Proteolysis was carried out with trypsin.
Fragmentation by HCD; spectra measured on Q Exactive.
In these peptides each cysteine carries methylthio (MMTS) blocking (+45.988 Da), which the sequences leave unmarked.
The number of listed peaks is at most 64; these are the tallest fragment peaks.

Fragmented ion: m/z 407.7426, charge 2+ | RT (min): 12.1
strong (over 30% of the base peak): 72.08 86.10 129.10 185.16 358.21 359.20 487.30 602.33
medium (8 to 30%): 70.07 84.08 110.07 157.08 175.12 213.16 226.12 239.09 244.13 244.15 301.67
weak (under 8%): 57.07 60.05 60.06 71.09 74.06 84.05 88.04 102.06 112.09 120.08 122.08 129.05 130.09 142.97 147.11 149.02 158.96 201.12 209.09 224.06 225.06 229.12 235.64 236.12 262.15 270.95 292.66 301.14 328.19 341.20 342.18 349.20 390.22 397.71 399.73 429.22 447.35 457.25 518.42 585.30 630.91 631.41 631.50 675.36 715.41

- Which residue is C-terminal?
  The residue is arginine (R).

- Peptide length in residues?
  The peptide has 7 residues.

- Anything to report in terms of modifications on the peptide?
  No, none to report.

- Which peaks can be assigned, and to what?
  y1 +R: 175.12
y2 +S: 262.15
y3 +P: 359.20
y4 +K: 487.30
y4^2: 244.15
y5 +D: 602.33
y5^2: 301.67
y6 +L: 715.41
y6^2: 358.21
b2 +VL: 213.16
b3 +D: 328.19
y3-H2O: 341.20
y3-NH3: 342.18
y4-NH3^2: 235.64
y5-NH3: 585.30
y5-H2O^2: 292.66
y6-H2O^2: 349.20
a2: 185.16
LD-CO internal: 201.12
LD internal: 229.12
DK internal: 244.13
imm S: 60.05
imm P: 70.07
imm V: 72.08
imm K-NH3: 84.08
imm L/I: 86.10
imm D: 88.04
imm R-NH3: 112.09

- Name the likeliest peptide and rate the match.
  VLDKPSR
Confidence: 0.99

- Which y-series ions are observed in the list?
  y1, y2, y3, y4, y5 and y6.